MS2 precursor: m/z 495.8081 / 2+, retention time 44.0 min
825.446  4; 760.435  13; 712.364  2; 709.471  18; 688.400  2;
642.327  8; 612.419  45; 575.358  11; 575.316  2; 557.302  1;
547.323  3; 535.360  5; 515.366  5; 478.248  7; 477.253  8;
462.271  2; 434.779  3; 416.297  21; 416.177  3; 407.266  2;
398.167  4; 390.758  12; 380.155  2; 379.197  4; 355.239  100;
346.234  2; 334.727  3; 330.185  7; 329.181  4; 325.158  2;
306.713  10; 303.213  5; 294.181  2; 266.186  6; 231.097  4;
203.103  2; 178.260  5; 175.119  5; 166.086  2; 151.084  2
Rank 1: (-17.03)-QVAPPVLKR (99%)
PTMs: cyclisation to pyroglutamate on the N-terminus
Elemental formula: C46H79N13O11
Share of listed intensity explained: 69%
Cleavages seen: 7 of 8
Protein: ER membrane protein complex subunit 1 (EMC1, Q8N766)
Residues: 613-621
Neutral mass: 989.602 Da
Stretches of unproven order: Q1-V2
Assignments: 175.119 = y_1, 303.213 = y_2, 416.297 = y_3, 515.366 = y_4, 612.419 = y_5, 306.713 = y_5²⁺, 709.471 = y_6, 355.239 = y_6²⁺, 390.758 = y_7²⁺, 379.197 = b_4, 575.316 = b_6, 688.400 = b_7, 557.302 = b_6-H2O, 547.323 = a_6, 294.181 = internal-PPV, 535.360 = internal-PPVLK
Further peaks fit a co-eluting peptide: TEGGAPAKLF (2+, m/z 495.77): 166.086 = y_1, 231.097 = b_2, 407.266 = y_3, 416.177 = b_5, 575.358 = y_5, 712.364 = b_8, 760.435 = y_8, 825.446 = b_9

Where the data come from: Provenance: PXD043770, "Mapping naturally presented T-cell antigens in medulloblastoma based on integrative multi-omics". Material from Homo sapiens was analysed. Recorded for this sample: material: brain tumor tissue; clinical group: medulloblastoma; extract: HLA class I immunoprecipitation (W6/32). The experiment did not involve protease digestion of the sample. The fragmentation method was CID, and the measurements were made on Orbitrap Fusion Lumos.